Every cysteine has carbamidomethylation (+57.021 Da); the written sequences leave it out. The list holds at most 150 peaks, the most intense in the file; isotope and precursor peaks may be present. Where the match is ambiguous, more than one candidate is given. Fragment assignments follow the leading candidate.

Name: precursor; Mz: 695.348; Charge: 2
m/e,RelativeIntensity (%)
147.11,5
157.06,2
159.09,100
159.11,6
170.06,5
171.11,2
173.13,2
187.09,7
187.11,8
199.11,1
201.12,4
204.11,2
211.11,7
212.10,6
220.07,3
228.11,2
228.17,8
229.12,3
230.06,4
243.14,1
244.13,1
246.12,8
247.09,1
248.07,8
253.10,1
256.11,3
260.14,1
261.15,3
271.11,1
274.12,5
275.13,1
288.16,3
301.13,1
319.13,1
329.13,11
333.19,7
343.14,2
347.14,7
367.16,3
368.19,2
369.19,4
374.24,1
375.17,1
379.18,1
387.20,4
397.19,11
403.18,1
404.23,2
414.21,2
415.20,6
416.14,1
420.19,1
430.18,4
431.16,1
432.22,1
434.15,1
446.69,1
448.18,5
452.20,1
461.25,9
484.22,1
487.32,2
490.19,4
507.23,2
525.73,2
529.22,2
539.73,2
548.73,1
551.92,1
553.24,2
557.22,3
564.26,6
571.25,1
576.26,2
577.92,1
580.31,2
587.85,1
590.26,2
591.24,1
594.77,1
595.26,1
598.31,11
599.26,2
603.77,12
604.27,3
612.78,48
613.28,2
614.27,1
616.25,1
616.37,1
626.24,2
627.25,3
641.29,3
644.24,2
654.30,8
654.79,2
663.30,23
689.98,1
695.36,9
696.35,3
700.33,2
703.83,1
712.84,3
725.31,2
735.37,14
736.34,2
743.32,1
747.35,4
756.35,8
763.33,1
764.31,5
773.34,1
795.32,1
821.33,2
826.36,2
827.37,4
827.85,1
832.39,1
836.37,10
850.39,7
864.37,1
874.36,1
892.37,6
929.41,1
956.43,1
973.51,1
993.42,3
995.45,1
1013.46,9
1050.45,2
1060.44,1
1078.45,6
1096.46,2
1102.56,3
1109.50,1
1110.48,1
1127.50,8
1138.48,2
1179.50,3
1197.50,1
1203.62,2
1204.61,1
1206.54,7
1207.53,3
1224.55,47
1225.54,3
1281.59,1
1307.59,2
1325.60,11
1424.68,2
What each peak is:
y1 147.11
y2 261.15
y3 374.24
y4 487.32
y5 616.37
y8 973.51
y9 1102.56
y10 1203.62
y2-NH3 244.13
a2 260.14
immonium W 159.09
Interpretation: WTEEDLELINK
Est. probability: 95%
Lower-ranked matches: nothing close
Mods: none
Backbone bonds with an ion: 8 of 10
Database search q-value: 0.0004
Species: Equus caballus
Measured neutral mass: 1388.681 Da
Order not fixed by the main ion series: E4-L6

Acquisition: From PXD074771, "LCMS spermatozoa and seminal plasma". Sample organism: Equus caballus. Ejaculates separated into seminal plasma and sperm pellet; proteins digested and analysed by Vanquish nanoLC with Orbitrap Exploris 240 in DDA mode; Sequest HT search against horse UniProt proteome, 1% FDR. Sample details: material: spermatozoa (semen pellet). Digestion: trypsin. Fragmented using HCD.